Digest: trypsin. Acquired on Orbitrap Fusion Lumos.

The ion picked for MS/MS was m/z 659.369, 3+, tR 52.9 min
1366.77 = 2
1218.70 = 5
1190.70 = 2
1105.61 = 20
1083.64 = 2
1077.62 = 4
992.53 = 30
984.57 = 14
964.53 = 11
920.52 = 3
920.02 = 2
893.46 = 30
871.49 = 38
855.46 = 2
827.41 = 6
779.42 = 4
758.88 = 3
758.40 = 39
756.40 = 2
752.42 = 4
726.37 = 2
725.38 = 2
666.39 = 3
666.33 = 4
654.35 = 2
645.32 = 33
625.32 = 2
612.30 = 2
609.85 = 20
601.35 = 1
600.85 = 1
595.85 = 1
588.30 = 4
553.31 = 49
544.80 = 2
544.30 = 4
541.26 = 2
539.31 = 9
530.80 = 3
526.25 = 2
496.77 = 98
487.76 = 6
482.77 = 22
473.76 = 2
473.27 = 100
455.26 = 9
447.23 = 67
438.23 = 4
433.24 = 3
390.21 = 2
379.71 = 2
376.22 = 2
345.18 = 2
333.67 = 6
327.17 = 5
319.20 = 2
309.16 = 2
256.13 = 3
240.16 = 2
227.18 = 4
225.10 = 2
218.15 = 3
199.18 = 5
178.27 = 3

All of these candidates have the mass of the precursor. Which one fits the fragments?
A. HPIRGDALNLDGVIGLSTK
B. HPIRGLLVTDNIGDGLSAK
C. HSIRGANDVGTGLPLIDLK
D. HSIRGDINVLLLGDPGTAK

Result: D, HSIRGDINVLLLGDPGTAK. How many b and y ions match? 4 for A, 3 for B, 2 for C and 27 for D.

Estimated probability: 99%
Fragment matches:
199.18 → int(LL-CO)
218.15 → y2
225.10 → b2
227.18 → int(LL)
256.13 → int(PGT)
319.20 → y3
327.17 → int(PGTA)
333.67 → b6++
376.22 → y4
379.71 → y8++
390.21 → b7++
438.23 → b8-H2O++
447.23 → b8++
455.26 → y5-H2O
473.27 → y5
487.76 → b9-H2O++
496.77 → b9++
544.30 → b10-H2O++
544.80 → b10-NH3++
553.31 → b10++
588.30 → y6
600.85 → b11-H2O++
601.35 → b11-H2O++ iso1
609.85 → b11++
645.32 → y7
666.33 → b6
666.39 → b12++
752.42 → b14++
758.40 → y8
779.42 → b7
871.49 → y9
893.46 → b8
920.02 → y18++
920.52 → y18++ iso1
964.53 → a9
984.57 → y10
992.53 → b9
1077.62 → a10
1083.64 → y11
1105.61 → b10
1190.70 → a11
1218.70 → b11